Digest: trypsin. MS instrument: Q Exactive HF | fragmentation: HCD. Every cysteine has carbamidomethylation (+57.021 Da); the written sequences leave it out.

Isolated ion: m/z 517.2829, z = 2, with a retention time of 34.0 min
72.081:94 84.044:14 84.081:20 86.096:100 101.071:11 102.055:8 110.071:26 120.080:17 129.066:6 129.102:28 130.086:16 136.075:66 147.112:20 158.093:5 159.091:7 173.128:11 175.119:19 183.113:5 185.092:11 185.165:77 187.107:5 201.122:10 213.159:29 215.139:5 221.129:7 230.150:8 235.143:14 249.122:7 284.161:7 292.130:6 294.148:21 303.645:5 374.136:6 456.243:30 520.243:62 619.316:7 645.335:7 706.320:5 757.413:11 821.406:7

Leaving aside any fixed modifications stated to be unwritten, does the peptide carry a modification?
Yes. Modification list: oxidation on M8.

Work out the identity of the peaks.
147.112: y(1) +K
294.148: y(2) +M[+15.9949]
520.243: y(4) +PE
619.316: y(5) +V
821.406: y(7) +TT
213.159: b(2) +VL
129.102: y(1)-H2O
130.086: y(1)-NH3
230.150: y(2)-CH4SO
456.243: y(4)-CH4SO
185.165: a(2)
173.128: int. TV-CO
183.113: int. TV-H2O
201.122: int. TV
215.139: int. LT
374.136: int. PEM[+15.9949]
72.081: imm V
84.044: imm E-H2O
84.081: imm K-NH3
86.096: imm L/I
102.055: imm E

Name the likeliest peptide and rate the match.
VLTTVPEM[+15.9949]K
Probability: 99%

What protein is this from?
NK-tumor recognition protein (NKTR, P30414, Homo sapiens), residues 1250 to 1258.